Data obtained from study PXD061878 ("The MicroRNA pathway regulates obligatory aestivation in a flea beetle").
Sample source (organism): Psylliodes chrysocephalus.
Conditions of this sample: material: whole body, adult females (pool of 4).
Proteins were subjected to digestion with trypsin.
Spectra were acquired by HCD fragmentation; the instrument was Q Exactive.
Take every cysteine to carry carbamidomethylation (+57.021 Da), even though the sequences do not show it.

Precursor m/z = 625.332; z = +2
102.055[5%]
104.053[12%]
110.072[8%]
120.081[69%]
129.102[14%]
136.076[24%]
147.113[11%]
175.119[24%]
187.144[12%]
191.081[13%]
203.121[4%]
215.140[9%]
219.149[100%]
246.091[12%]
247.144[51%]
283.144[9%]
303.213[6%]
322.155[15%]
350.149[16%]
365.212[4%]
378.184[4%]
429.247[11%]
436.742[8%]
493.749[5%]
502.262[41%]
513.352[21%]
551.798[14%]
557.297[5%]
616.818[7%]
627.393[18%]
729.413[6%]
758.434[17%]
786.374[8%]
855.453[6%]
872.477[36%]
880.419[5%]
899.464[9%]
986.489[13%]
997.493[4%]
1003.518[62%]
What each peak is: y1 +R 175.119, y2 +K 303.213, y4 +PI 513.352, y5 +N 627.393, y6 +M 758.434, y7 +N 872.477, y7 2+ 436.742, y8 +M 1003.518, y8 2+ 502.262, y9 2+ +V 551.798, b2 +FV 247.144, b3 +M 378.184, y7-NH3 855.453, y8-NH3 986.489, y8-NH3 2+ 493.749, a2 219.149, prec-NH3 2+ 616.818, MN internal 246.091, imm. M 104.053, imm. F 120.081
Assignment: FVMNMNPIKR
Confidence: 99%
Elemental formula: C55H92N16O13S2
Intensity explained: 73%
Bond coverage: 8 of 9
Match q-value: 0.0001
Species: Psylliodes chrysocephalus